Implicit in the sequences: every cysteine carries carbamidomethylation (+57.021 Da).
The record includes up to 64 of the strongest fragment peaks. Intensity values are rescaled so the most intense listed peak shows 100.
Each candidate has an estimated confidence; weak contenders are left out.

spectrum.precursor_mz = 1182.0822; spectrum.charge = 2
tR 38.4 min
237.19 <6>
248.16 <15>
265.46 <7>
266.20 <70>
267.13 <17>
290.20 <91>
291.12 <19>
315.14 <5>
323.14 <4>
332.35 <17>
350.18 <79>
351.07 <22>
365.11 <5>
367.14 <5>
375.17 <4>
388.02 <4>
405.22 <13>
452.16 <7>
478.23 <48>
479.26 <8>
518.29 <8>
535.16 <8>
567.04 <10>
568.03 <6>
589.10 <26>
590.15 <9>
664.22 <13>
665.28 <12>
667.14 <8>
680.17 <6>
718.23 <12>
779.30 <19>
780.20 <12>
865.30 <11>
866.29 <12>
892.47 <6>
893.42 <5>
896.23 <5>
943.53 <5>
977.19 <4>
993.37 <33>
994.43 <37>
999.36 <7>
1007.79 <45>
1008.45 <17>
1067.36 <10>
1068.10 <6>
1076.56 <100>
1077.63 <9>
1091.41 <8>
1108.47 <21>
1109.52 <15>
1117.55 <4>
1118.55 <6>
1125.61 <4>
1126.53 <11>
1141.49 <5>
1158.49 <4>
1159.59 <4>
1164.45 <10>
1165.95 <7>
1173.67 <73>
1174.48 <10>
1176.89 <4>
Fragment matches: 290.20 y2 +DR | 405.22 y3 +D | 589.10 y5 +AL | 718.23 y6 +E | 865.30 y7 +F | 993.37 y8 +K | 943.53 y16 2+ | 1007.79 y17 2+ +K | 1125.61 y19 2+ +VH | 350.18 b3 +LVH | 478.23 b4 +K | 535.16 b5 +G | 664.22 b6 +E | 779.30 b7 +D | 892.47 b8 +L | 388.02 y3-NH3 | 1091.41 b10-NH3 or y9-NH3 | 1108.47 y9 or b10 | 351.07 b3 iso1 | 479.26 b4 iso1 | 590.15 y5 iso1 | 780.20 b7 iso1
Likeliest peptide: LVHKGEDLTDFDKFEALDDR
ID confidence: 99%
Modified residues: none; Formula: C104H159N27O36; Calculated monoisotopic mass: 2362.1441 Da; Share of listed intensity explained: 46%; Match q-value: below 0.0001; Protein's organism: Bacillus subtilis; Order not shown by the fragments: V2-H3, T9-D12, A16-L17, D19-R20

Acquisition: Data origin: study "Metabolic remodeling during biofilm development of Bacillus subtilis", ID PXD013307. This one is from Bacillus subtilis subsp. subtilis NCIB 3610 = ATCC 6051 = DSM 10. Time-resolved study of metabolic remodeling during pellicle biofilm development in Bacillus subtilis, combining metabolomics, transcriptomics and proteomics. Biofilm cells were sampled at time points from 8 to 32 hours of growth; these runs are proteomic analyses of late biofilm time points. Sample details: strain: NCIB 3610; material: pellicle biofilm cells; time: 28 h. The digest was prepared with trypsin. Fragmentation was done with HCD. Fragment tolerance: 0.5 m/z.